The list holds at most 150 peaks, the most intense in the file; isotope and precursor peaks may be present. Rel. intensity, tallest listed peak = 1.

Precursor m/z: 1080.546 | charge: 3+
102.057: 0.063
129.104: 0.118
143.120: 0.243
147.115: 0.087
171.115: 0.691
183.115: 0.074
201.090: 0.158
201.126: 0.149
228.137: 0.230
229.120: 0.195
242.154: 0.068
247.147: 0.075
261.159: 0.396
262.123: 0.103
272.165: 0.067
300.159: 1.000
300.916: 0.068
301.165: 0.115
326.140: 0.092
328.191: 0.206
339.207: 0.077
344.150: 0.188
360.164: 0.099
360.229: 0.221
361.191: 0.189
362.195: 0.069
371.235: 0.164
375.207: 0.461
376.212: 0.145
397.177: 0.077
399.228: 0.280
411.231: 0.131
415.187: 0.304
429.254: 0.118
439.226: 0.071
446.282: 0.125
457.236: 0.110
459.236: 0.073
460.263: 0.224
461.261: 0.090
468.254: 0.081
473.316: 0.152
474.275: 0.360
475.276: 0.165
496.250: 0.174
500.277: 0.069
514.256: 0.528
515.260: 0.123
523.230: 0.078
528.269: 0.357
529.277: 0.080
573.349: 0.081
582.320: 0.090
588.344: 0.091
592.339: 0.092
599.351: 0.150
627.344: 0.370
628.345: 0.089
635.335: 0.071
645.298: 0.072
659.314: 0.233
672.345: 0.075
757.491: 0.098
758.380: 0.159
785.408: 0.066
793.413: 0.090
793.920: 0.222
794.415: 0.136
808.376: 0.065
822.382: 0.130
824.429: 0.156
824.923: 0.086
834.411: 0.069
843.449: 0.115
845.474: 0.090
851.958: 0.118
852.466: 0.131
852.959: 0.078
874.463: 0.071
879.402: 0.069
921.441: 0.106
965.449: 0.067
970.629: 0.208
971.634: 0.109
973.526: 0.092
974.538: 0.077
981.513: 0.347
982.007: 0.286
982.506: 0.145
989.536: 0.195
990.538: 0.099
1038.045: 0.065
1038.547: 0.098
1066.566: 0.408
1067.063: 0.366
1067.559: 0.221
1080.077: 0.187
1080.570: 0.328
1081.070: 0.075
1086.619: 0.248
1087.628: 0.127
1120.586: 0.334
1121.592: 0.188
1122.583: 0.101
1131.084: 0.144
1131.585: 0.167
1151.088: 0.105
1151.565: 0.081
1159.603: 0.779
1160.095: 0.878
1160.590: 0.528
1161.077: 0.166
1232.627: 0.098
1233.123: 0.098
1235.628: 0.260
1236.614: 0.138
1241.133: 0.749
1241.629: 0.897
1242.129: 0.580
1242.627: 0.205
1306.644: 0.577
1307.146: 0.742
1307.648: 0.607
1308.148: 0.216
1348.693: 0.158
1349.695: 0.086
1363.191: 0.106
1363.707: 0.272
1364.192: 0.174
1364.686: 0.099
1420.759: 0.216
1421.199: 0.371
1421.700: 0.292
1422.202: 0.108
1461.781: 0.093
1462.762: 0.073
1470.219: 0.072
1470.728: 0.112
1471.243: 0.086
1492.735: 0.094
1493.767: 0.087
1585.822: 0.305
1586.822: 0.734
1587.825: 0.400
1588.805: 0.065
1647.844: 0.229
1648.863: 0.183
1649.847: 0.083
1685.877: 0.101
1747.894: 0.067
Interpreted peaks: [(102.06, "imm. E"), (129.10, "y1-H2O"), (143.12, "a2"), (147.12, "y1"), (171.12, "b2"), (183.12, "int. IS-H2O"), (201.09, "int. AE"), (201.13, "int. IS"), (229.12, "int. EV"), (261.16, "y2"), (272.17, "a3"), (300.16, "b3"), (301.17, "b3 13C"), (326.14, "int. EVD-H2O"), (328.19, "int. VDI"), (344.15, "int. EVD"), (360.16, "int. DIM"), (360.23, "y3"), (371.24, "a4"), (399.23, "b4"), (415.19, "int. AEVD"), (457.24, "int. EVDI"), (459.24, "int. VDIM"), (473.32, "y4"), (496.25, "b5-H2O"), (514.26, "b5"), (515.26, "b5 13C"), (523.23, "int. DIMY"), (588.34, "y5"), (599.35, "a6"), (627.34, "b6"), (628.35, "b6 13C"), (758.38, "b7"), (824.43, "y15^2+"), (824.92, "y15^2+ 13C"), (845.47, "y7"), (921.44, "b8"), (981.51, "y18^2+"), (982.01, "y18^2+ 13C"), (982.51, "y18^2+ 13C2"), (989.54, "y9"), (990.54, "y9 13C"), (1038.05, "y19^2+"), (1038.55, "y19^2+ 13C"), (1066.57, "y20^2+"), (1067.06, "y20^2+ 13C"), (1067.56, "y20^2+ 13C2"), (1120.59, "y10"), (1121.59, "y10 13C"), (1131.08, "y21^2+"), (1131.59, "y21^2+ 13C"), (1151.09, "y22-NH3^2+"), (1159.60, "y22^2+"), (1160.10, "y22^2+ 13C"), (1160.59, "y22^2+ 13C2"), (1232.63, "y23-NH3^2+"), (1233.12, "y23-NH3^2+ 13C"), (1235.63, "y11"), (1241.13, "y23^2+"), (1241.63, "y23^2+ 13C"), (1242.13, "y23^2+ 13C2"), (1242.63, "y23^2+ 13C3"), (1306.64, "y24^2+"), (1307.15, "y24^2+ 13C"), (1307.65, "y24^2+ 13C2"), (1308.15, "y24^2+ 13C3"), (1348.69, "y12"), (1349.70, "y12 13C"), (1363.19, "y25^2+"), (1461.78, "y13"), (1492.74, "b14"), (1647.84, "y15")]
Suggested sequence: VAEVDIMYGEGISQVGELLDMGSEKDIVNK via the M+1 peak
Conf.: 90%
Next best: none
Mods: none | Monoisotopic mass: 3237.5785 Da | Backbone bonds with an ion: 24 of 29 | Precursor neutral mass: 3238.616 Da (M+1 peak) | Residues the ladder does not order: V1-A2, S13-Q14, G16-E17, G22-S23, E24-K25
Probably mixed in: INFVVPTGNFGNILAGYYAK/2 at m/z 1079.59, with b2 228.14, b3 375.21, b4 474.28, b5 573.35, y6 672.35, y15 1585.82

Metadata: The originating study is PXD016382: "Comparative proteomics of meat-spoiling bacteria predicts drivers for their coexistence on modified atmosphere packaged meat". Sample details: material: bacterial cells; medium: meat simulation medium; time: exponential growth phase. Digestion: trypsin. Data were collected with HCD fragmentation on Q Exactive HF-X.